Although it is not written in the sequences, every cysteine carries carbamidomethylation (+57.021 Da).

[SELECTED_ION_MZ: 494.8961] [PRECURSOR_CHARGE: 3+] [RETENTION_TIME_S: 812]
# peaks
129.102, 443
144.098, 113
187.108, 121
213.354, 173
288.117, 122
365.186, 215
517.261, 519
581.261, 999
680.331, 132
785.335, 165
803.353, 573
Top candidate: SKGEAGTGDVSEAM[Oxidation]K
Conf.: 60%
Measured neutral mass: 1481.666 Da
Interpreted peaks:
ion	m/z
y3	365.186
y5	581.261
y6	680.331
b9	803.353
y1-H2O	129.102
y5-CH4SO	517.261
b9-H2O	785.335
int VS	187.108
int SEA	288.117

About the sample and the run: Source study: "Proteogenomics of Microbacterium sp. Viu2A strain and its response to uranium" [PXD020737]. Organism(s): Microbacterium sp. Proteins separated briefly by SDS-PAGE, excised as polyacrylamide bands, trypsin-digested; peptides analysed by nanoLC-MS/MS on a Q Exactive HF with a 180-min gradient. Experimental condition: strain: Viu2A. The digesting enzyme was trypsin. The mass spectrometer used for acquisition was Q Exactive HF.